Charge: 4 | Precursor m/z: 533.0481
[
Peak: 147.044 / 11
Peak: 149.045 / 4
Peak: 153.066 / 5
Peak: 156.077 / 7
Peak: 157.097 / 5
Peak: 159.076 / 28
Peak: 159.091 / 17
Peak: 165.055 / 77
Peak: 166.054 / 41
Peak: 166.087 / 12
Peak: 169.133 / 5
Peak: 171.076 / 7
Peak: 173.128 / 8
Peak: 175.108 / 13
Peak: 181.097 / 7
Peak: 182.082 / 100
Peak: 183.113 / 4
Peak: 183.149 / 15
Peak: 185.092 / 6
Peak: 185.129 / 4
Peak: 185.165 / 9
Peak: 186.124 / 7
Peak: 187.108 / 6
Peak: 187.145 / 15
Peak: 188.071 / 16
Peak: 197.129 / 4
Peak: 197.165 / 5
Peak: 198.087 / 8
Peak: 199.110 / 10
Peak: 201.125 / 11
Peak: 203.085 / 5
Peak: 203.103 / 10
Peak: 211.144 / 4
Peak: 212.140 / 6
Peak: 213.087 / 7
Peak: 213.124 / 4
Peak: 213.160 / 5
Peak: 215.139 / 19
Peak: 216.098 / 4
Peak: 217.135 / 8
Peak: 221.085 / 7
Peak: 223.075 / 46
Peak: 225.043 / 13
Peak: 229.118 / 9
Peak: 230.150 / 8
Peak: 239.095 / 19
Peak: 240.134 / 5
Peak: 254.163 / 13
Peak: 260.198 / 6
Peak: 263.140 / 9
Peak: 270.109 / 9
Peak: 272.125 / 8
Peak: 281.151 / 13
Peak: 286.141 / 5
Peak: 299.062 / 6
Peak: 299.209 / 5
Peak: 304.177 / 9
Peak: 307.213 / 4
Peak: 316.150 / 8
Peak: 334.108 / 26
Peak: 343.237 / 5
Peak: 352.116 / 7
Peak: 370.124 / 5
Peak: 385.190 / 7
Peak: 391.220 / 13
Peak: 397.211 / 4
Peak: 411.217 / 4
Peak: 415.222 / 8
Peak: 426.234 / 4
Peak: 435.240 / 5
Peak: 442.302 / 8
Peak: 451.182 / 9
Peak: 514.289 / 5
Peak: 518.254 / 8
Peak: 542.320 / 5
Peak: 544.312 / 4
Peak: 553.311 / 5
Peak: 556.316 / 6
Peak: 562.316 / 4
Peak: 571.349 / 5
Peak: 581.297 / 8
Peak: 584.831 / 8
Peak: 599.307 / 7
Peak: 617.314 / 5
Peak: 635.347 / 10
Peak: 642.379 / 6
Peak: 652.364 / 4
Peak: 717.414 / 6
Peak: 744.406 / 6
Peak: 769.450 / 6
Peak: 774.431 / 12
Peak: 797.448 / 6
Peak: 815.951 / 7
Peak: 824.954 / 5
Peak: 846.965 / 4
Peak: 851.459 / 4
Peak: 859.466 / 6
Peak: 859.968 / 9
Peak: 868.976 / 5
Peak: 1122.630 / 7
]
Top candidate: KTIVEATKNHPTINTSLVY
Confidence: 0.99
PTMs: none
Calculated monoisotopic mass: 2128.1528 Da
Precursor error: +4.9 ppm
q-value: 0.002
Taxon: Nitrospira moscoviensis
Residues whose order the peaks leave open: K1-T2, T7-H10, P11-I13, S16-L17
Ion assignments:
182.082,y1
212.140,b2-H2O
213.124,b2-NH3
230.150,b2
263.140,y2-H2O
281.151,y2
343.237,b3
426.234,int. PTIN
442.302,b4
553.311,b10-NH3++
571.349,b5
642.379,b6
652.364,b12-NH3++
717.414,b13++
744.406,y13++
774.431,b14++
815.951,b15-H2O++
824.954,b15++
859.466,b16-H2O++
859.968,b16-NH3++
1122.630,b10

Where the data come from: Sampled organism(s): Nitrospira moscoviensis. Sample conditions: strain: M-1; genome: NZ_CP011801.1; material: cells; medium: NOB mineral salts medium with nitrite; setting: membrane bioreactor, steady state; extract: membrane protein fraction (DDM solubilised). The digest was prepared with chymotrypsin. Acquisition instrument: Q Exactive.